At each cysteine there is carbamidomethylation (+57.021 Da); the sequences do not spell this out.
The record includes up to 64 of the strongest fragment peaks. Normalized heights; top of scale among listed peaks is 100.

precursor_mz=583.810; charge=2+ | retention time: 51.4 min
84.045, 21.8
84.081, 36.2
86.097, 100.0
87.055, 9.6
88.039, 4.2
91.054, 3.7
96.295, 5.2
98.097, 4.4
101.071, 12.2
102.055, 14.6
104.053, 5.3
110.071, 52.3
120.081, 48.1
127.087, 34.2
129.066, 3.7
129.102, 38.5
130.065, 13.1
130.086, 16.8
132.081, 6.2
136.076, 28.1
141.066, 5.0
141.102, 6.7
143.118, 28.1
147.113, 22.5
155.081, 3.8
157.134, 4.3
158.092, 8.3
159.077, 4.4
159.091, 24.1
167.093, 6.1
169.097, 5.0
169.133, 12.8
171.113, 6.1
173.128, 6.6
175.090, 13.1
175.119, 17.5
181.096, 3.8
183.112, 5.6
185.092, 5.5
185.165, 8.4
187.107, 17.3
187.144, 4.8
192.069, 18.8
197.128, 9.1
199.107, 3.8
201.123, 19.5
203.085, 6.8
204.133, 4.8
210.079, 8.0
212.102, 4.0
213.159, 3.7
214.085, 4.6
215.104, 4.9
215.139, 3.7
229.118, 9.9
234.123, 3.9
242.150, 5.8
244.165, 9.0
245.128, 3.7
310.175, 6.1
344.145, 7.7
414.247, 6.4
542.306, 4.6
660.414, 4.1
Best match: VEDVLFAM(ox)VK
Conf.: 0.85
Mods: oxidation on M8
Matched intensity: 42%
Cleavages seen: 3 of 9
Organism: Escherichia coli
Peak annotations:
84.045, 21.8 (Imm-E-H2O)
84.081, 36.2 (Imm-K-NH3)
86.097, 100.0 (Imm-L/I)
87.055, 9.6 (unassigned)
88.039, 4.2 (Imm-D)
91.054, 3.7 (unassigned)
96.295, 5.2 (unassigned)
98.097, 4.4 (unassigned)
101.071, 12.2 (unassigned)
102.055, 14.6 (Imm-E)
104.053, 5.3 (Imm-M)
110.071, 52.3 (unassigned)
120.081, 48.1 (Imm-F)
127.087, 34.2 (unassigned)
129.066, 3.7 (unassigned)
129.102, 38.5 (y(1)-H2O)
130.065, 13.1 (unassigned)
130.086, 16.8 (y(1)-NH3)
132.081, 6.2 (unassigned)
136.076, 28.1 (unassigned)
141.066, 5.0 (unassigned)
141.102, 6.7 (unassigned)
143.118, 28.1 (unassigned)
147.113, 22.5 (y(1))
155.081, 3.8 (unassigned)
157.134, 4.3 (unassigned)
158.092, 8.3 (unassigned)
159.077, 4.4 (unassigned)
159.091, 24.1 (unassigned)
167.093, 6.1 (unassigned)
169.097, 5.0 (unassigned)
169.133, 12.8 (unassigned)
171.113, 6.1 (unassigned)
173.128, 6.6 (unassigned)
175.090, 13.1 (unassigned)
175.119, 17.5 (unassigned)
181.096, 3.8 (unassigned)
183.112, 5.6 (unassigned)
185.092, 5.5 (unassigned)
185.165, 8.4 (unassigned)
187.107, 17.3 (unassigned)
187.144, 4.8 (unassigned)
192.069, 18.8 (unassigned)
197.128, 9.1 (unassigned)
199.107, 3.8 (unassigned)
201.123, 19.5 (a(2))
203.085, 6.8 (unassigned)
204.133, 4.8 (unassigned)
210.079, 8.0 (unassigned)
212.102, 4.0 (unassigned)
213.159, 3.7 (unassigned)
214.085, 4.6 (unassigned)
215.104, 4.9 (unassigned)
215.139, 3.7 (unassigned)
229.118, 9.9 (b(2))
234.123, 3.9 (unassigned)
242.150, 5.8 (unassigned)
244.165, 9.0 (unassigned)
245.128, 3.7 (unassigned)
310.175, 6.1 (unassigned)
344.145, 7.7 (b(3))
414.247, 6.4 (unassigned)
542.306, 4.6 (unassigned)
660.414, 4.1 (unassigned)

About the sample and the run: The sample originates from Escherichia coli. Peptides were generated by digestion with trypsin. Instrument used: Q Exactive. Fragmentation used: HCD.